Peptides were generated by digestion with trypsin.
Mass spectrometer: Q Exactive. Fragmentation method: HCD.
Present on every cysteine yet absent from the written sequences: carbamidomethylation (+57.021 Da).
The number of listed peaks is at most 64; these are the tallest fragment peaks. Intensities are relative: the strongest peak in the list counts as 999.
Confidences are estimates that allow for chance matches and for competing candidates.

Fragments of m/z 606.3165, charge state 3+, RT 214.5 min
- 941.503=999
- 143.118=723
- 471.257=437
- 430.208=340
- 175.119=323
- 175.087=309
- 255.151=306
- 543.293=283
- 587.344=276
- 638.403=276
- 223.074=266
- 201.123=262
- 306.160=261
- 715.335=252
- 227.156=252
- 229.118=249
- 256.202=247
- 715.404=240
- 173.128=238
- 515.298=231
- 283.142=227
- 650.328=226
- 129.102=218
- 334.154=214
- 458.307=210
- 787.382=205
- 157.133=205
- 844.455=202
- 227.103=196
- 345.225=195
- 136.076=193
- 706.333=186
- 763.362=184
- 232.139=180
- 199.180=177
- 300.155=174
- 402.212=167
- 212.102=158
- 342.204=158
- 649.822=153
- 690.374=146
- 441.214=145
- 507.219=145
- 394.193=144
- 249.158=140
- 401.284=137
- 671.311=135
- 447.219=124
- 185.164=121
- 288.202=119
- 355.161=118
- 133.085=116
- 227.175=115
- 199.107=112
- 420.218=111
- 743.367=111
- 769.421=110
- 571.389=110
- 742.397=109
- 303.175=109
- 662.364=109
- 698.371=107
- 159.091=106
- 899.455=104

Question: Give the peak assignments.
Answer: 159.091 (imm(W)), 175.119 (y1+), 212.102 (int. PGG), 232.139 (y2+), 283.142 (int. PGGA), 306.160 (a2+), 334.154 (b2+), 345.225 (y3+), 355.161 (int. PEQ), 430.208 (int. PGGAF), 458.307 (y4+), 471.257 (y8++), 543.293 (int. PGGAFL), 587.344 (y5+), 698.371 (y6-NH3+), 715.404 (y6+), 742.397 (y14++), 763.362 (b7+), 844.455 (y7+), 941.503 (y8+)

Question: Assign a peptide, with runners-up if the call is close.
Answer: FWPGGAFLPEQEIIGR
Confidence: secure, 99%

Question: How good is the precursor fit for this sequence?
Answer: We calculate m/z 606.3175, so the error is -1.7 ppm.

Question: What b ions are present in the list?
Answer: b2 and b7.

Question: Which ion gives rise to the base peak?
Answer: m/z: 941.503 | Ion: y8+ | Description: the last 8 residues (PEQEIIGR), charge 1+

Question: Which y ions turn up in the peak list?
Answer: y1, y2, y3, y4, y5, y6, y7, y8 and y14.